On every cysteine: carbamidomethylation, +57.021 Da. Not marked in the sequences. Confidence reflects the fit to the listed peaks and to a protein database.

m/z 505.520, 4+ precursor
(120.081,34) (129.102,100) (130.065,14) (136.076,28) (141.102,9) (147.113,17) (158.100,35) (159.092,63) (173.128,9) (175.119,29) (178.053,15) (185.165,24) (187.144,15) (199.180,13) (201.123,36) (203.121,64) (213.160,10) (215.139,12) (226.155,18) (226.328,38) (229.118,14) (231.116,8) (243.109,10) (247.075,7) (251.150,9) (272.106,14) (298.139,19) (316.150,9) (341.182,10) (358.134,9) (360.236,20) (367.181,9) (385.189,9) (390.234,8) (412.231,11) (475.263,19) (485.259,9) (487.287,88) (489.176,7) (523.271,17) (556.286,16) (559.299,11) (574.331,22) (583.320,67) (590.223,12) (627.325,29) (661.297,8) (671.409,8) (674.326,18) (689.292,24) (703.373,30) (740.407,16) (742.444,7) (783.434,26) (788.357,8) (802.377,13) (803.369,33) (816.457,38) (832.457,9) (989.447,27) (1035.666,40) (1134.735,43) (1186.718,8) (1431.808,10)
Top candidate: MDNQVLGYKDLAAIPKDK, 0.90
Modified residues: none
Calculated monoisotopic mass: 2018.0507 Da
Share of listed intensity explained: 20%
Precursor neutral mass: 2018.051 Da
Fragment assignments: 129.102 is y1-H2O, 136.076 is Imm-Y, 147.113 is y1, 247.075 is b2, 390.234 is y3, 487.287 is y4, 489.176 is b4, 671.409 is y6, 742.444 is y7, 1431.808 is y13
Probably co-isolated: MVGEKCDVLWEDFHQK, 4+, precursor 505.99. Ions: 231.116 is b2, 412.231 is y3, 559.299 is y4, 674.326 is y5, 803.369 is y6, 989.447 is y7

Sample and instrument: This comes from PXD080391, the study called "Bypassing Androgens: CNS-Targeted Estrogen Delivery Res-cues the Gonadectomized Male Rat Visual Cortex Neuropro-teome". The specimen is from Rattus norvegicus. Experimental condition: strain: Brown Norway; material: visual cortex; treatment: orchiectomy. The proteins were cleaved with trypsin. Data were collected on Orbitrap Exploris 480.